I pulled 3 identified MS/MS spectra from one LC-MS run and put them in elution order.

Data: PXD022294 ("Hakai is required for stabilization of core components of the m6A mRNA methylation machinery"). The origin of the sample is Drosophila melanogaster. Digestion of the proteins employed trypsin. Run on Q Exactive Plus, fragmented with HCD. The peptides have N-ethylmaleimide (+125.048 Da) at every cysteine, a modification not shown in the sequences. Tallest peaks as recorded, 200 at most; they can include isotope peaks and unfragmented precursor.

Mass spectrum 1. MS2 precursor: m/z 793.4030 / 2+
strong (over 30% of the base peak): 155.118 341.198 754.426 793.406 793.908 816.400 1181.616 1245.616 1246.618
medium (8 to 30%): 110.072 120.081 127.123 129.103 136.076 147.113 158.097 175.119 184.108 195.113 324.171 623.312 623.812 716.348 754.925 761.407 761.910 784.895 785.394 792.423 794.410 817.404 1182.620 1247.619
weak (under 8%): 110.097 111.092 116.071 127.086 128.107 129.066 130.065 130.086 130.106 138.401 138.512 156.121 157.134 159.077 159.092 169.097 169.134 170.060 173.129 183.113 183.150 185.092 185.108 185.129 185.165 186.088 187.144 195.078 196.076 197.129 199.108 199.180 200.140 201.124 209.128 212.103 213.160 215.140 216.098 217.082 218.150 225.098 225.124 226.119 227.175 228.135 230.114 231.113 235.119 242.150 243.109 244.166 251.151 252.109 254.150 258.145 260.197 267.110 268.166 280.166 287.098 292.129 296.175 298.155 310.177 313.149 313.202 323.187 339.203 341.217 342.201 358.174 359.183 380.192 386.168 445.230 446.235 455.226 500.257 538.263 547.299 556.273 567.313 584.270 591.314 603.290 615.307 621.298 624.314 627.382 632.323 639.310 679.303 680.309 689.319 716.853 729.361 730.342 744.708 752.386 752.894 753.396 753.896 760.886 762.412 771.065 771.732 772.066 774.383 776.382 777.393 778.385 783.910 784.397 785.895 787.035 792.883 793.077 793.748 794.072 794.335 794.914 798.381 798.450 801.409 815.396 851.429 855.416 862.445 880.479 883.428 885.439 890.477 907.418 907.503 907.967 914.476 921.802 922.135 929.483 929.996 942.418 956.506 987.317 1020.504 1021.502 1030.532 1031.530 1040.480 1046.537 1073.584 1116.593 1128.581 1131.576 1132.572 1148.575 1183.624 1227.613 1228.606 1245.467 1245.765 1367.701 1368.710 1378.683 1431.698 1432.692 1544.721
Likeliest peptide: [+26.0157]-KWPQLIDEM[+15.9949]VER
Probability: 0.85
Monoisotopic mass: 1584.7970 Da
Explained peaks: 175.12 (y1 +R) | 679.30 (y5) | 907.42 (y7 +ID) | 1020.50 (y8 +L) | 1245.62 (y10 +PQ) | 623.31 (y10^2) | 1431.70 (y11 +W) | 716.35 (y11^2) | 155.12 (b1 +[+26.0157]-K) | 341.20 (b2 +W) | 907.50 (b7) | 615.31 (y5-CH4SO) | 730.34 (y6-CH4SO) | 956.51 (y8-CH4SO) | 1181.62 (y10-CH4SO) | 1227.61 (y10-H2O) | 591.31 (y10-CH4SO^2) | 1367.70 (y11-CH4SO) | 323.19 (b2-H2O) | 324.17 (b2-NH3) | 890.48 (b7-NH3) | 127.12 (a1) | 313.20 (a2) | 761.41 (p-CH4SO^2) | 784.40 (p-H2O^2) | 784.90 (p-NH3^2) | 793.41 (p^2) | 339.20 (PQL internal) | 342.20 (LID internal) | 567.31 (PQLID internal) | 159.09 (immonium W) | 156.12 (b1 M+1) | 623.81 (y10^2 M+1) | 624.31 (y10^2 M+2) | 680.31 (y5 M+1) | 716.85 (y11^2 M+1) | 761.91 (p-CH4SO^2 M+1) | 762.41 (p-CH4SO^2 M+2) | 785.39 (p-NH3^2 M+1) | 785.90 (p-NH3^2 M+2) | 793.91 (p^2 M+1) | 794.41 (p^2 M+2) | 794.91 (p^2 M+3) | 1021.50 (y8 M+1) | 1182.62 (y10-CH4SO M+1) | 1183.62 (y10-CH4SO M+2) | 1228.61 (y10-H2O M+1) | 1246.62 (y10 M+1) | 1247.62 (y10 M+2) | 1368.71 (y11-CH4SO M+1) | 1432.69 (y11 M+1)

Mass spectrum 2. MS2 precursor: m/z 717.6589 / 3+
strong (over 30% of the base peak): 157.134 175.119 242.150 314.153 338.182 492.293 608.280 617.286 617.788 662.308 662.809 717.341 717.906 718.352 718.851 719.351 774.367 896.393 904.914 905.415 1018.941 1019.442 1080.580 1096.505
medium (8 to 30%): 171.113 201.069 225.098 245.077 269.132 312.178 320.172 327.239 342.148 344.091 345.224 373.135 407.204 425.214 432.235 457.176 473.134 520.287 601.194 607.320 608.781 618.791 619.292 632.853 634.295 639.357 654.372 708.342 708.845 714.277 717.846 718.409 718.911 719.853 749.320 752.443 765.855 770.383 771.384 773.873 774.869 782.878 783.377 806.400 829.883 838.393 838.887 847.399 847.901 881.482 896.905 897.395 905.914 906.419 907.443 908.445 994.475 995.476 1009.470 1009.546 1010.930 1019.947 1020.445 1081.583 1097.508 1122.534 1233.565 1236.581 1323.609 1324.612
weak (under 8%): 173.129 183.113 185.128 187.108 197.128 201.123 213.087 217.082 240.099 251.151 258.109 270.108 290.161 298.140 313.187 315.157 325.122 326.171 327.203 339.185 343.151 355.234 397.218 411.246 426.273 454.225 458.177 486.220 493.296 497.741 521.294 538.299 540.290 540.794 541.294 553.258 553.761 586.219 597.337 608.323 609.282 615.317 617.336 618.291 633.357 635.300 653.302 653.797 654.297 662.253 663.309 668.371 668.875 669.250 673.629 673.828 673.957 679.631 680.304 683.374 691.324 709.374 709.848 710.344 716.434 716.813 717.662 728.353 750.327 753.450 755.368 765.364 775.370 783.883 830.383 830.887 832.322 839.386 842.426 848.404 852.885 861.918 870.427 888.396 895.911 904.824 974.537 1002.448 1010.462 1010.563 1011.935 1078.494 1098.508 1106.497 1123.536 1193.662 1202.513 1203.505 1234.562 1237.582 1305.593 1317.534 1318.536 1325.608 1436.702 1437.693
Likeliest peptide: LCDEQLSNQSHYDFGLR at M+1
Probability: 0.99
Monoisotopic mass: 2148.9535 Da
Explained peaks: 175.12 (y1 +R) | 345.22 (y3 +GL) | 492.29 (y4 +F) | 607.32 (y5 +D) | 770.38 (y6 +Y) | 907.44 (y7 +H) | 454.23 (y7^2) | 994.48 (y8 +S) | 497.74 (y8^2) | 1122.53 (y9 +Q) | 1236.58 (y10 +N) | 1323.61 (y11 +S) | 662.31 (y11^2) | 1436.70 (y12 +L) | 782.88 (y13^2 +Q) | 847.40 (y14^2 +E) | 904.91 (y15^2 +D) | 1018.94 (y16^2 +C) | 679.63 (y16^3) | 342.15 (b2 +LC) | 457.18 (b3 +D) | 586.22 (b4 +E) | 714.28 (b5 +Q) | 553.26 (y9-NH3^2) | 1305.59 (y11-H2O) | 653.30 (y11-H2O^2) | 653.80 (y11-NH3^2) | 773.87 (y13-H2O^2) | 774.37 (y13-NH3^2) | 838.39 (y14-H2O^2) | 895.91 (y15-H2O^2) | 314.15 (a2) | 171.11 (GL internal) | 173.13 (LS-CO internal) | 183.11 (LS-H2O internal) | 201.12 (LS internal) | 217.08 (DE-CO internal) | 225.10 (SH internal) | 240.10 (EQ-H2O internal) | 242.15 (QL internal) | 245.08 (DE internal) | 258.11 (EQ internal) | 344.09 (CD internal) | 373.14 (DEQ internal) | 473.13 (CDE internal) | 486.22 (DEQL internal) | 601.19 (CDEQ internal) | 315.16 (a2 M+1) | 343.15 (b2 M+1) | 458.18 (b3 M+1) | 493.30 (y4 M+1) | 553.76 (y9-NH3^2 M+1) | 608.32 (y5 M+1) | 654.30 (y11-NH3^2 M+1) | 662.81 (y11^2 M+1) | 663.31 (y11^2 M+2) | 771.38 (y6 M+1) | 774.87 (y13-NH3^2 M+1) | 775.37 (y13-NH3^2 M+2) | 783.38 (y13^2 M+1) | 783.88 (y13^2 M+2) | 838.89 (y14-H2O^2 M+1) | 839.39 (y14-H2O^2 M+2) | 847.90 (y14^2 M+1) | 848.40 (y14^2 M+2) | 905.42 (y15^2 M+1) | 905.91 (y15^2 M+2) | 906.42 (y15^2 M+3) | 908.45 (y7 M+1) | 995.48 (y8 M+1) | 1019.44 (y16^2 M+1) | 1019.95 (y16^2 M+2) | 1020.45 (y16^2 M+3) | 1123.54 (y9 M+1) | 1237.58 (y10 M+1) | 1324.61 (y11 M+1) | 1325.61 (y11 M+2)

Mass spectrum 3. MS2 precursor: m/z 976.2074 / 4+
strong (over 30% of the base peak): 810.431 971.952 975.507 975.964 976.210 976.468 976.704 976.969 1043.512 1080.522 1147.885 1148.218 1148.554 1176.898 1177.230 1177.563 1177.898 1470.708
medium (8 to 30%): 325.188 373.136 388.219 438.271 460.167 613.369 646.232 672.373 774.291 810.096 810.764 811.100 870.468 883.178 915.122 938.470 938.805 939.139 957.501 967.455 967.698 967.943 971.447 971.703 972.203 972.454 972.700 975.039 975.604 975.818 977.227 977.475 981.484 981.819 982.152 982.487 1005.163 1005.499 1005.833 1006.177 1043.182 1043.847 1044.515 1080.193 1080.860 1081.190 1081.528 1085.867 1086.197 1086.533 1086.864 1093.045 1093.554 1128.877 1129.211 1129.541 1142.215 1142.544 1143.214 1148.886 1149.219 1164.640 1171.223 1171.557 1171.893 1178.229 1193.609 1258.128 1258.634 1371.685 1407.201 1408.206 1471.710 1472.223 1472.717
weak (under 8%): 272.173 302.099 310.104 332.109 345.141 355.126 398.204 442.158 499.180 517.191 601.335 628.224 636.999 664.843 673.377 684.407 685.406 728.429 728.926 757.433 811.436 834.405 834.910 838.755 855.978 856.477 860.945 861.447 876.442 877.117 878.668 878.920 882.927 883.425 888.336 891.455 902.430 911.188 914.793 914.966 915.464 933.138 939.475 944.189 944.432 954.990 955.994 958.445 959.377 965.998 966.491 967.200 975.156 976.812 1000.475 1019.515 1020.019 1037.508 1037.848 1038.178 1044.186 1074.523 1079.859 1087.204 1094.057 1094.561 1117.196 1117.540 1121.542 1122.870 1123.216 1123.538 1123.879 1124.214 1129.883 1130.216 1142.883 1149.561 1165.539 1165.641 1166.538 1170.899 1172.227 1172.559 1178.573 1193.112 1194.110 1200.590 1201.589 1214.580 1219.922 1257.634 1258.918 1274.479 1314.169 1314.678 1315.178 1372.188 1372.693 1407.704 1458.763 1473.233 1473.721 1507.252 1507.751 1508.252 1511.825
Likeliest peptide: AGDESGEQNAEADIESLFEKLHSDKNESGEAPKPGSK at M+1
Probability: 0.99
Monoisotopic mass: 3899.7933 Da
Explained peaks: 388.22 (y4) | 613.37 (y6 +PK) | 684.41 (y7 +A) | 870.47 (y9 +GE) | 957.50 (y10 +S) | 1200.59 (y12 +NE) | 664.84 (y13^2 +K) | 834.41 (y16^2 +HSD) | 954.99 (y18^2 +KL) | 637.00 (y18^3) | 1019.52 (y19^2 +E) | 1093.05 (y20^2 +F) | 1193.11 (y22^2 +SL) | 1257.63 (y23^2 +E) | 838.76 (y23^3) | 1314.17 (y24^2 +I) | 876.44 (y24^3) | 1371.69 (y25^2 +D) | 914.79 (y25^3) | 1407.20 (y26^2 +A) | 938.47 (y26^3) | 981.48 (y27^3 +E) | 1507.25 (y28^2 +A) | 1005.16 (y28^3) | 1043.18 (y29^3 +N) | 1085.87 (y30^3 +Q) | 1128.88 (y31^3 +E) | 1147.89 (y32^3 +G) | 1176.90 (y33^3 +S) | 1219.92 (y34^3 +E) | 373.14 (b4) | 460.17 (b5 +S) | 517.19 (b6 +G) | 646.23 (b7 +E) | 774.29 (b8 +Q) | 888.34 (b9 +N) | 959.38 (b10 +A) | 1274.48 (b13 +EAD) | 355.13 (b4-H2O) | 442.16 (b5-H2O) | 499.18 (b6-H2O) | 628.22 (b7-H2O) | 345.14 (a4) | 971.45 (p-H2O^4) | 971.70 (p-NH3^4) | 975.96 (p^4) | 302.10 (GDE internal) | 332.11 (DES internal) | 685.41 (y7 M+1) | 834.91 (y16^2 M+1) | 915.12 (y25^3 M+1) | 915.46 (y25^3 M+2) | 938.81 (y26^3 M+1) | 939.14 (y26^3 M+2) | 939.48 (y26^3 M+3) | 971.95 (p-NH3^4 M+1) | 972.20 (p-NH3^4 M+2) | 972.45 (p-NH3^4 M+3) | 976.21 (p^4 M+1) | 976.47 (p^4 M+2) | 981.82 (y27^3 M+1) | 982.15 (y27^3 M+2) | 982.49 (y27^3 M+3) | 1005.50 (y28^3 M+1) | 1005.83 (y28^3 M+2) | 1020.02 (y19^2 M+1) | 1043.51 (y29^3 M+1) | 1043.85 (y29^3 M+2) | 1044.19 (y29^3 M+3) | 1086.20 (y30^3 M+1) | 1086.53 (y30^3 M+2) | 1086.86 (y30^3 M+3) | 1093.55 (y20^2 M+1) | 1094.06 (y20^2 M+2) | 1094.56 (y20^2 M+3) | 1129.21 (y31^3 M+1) | 1129.54 (y31^3 M+2) | 1129.88 (y31^3 M+3) | 1148.22 (y32^3 M+1) | 1148.55 (y32^3 M+2) | 1148.89 (y32^3 M+3) | 1177.23 (y33^3 M+1) | 1177.56 (y33^3 M+2) | 1177.90 (y33^3 M+3) | 1193.61 (y22^2 M+1) | 1194.11 (y22^2 M+2) | 1201.59 (y12 M+1) | 1258.13 (y23^2 M+1) | 1258.63 (y23^2 M+2) | 1314.68 (y24^2 M+1) | 1315.18 (y24^2 M+2) | 1372.19 (y25^2 M+1) | 1372.69 (y25^2 M+2) | 1407.70 (y26^2 M+1) | 1408.21 (y26^2 M+2) | 1507.75 (y28^2 M+1) | 1508.25 (y28^2 M+2)